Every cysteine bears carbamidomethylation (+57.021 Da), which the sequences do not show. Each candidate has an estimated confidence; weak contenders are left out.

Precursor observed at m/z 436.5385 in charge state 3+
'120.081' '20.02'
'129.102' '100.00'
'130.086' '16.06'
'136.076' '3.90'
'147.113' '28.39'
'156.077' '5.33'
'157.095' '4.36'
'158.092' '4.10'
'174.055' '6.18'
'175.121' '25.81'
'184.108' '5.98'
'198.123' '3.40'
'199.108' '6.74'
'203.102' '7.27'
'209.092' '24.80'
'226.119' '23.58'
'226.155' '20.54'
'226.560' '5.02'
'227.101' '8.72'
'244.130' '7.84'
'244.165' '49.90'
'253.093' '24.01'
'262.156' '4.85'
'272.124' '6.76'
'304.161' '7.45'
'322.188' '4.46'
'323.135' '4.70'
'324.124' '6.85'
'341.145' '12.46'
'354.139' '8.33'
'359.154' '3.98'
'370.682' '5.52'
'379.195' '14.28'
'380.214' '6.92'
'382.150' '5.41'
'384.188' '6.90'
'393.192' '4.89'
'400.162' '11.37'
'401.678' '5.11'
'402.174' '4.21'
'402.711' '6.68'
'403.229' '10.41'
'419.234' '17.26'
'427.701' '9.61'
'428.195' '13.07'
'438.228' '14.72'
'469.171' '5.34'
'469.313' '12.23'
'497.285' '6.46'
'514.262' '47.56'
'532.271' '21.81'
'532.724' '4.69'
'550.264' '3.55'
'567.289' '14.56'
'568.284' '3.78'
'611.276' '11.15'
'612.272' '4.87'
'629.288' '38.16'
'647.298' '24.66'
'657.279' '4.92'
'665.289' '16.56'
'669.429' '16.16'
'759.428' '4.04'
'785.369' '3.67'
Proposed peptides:
* FDHPVDTHDPK - very low
Measured neutral mass: 1306.594 Da
Marked peaks: y1 147.113, y2 244.165, b3 400.162, b9++ 532.724, y1-H2O 129.102, y1-NH3 130.086, y2-H2O 226.155, b3-H2O 382.150, Imm-F 120.081

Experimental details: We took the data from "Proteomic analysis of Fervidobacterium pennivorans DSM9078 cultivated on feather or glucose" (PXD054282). organism=Fervidobacterium pennivorans DSM 9078. Sample conditions: strain: DSM 9078; genome: CP003260. Digestion: trypsin. The measurements were made on Orbitrap Exploris 480.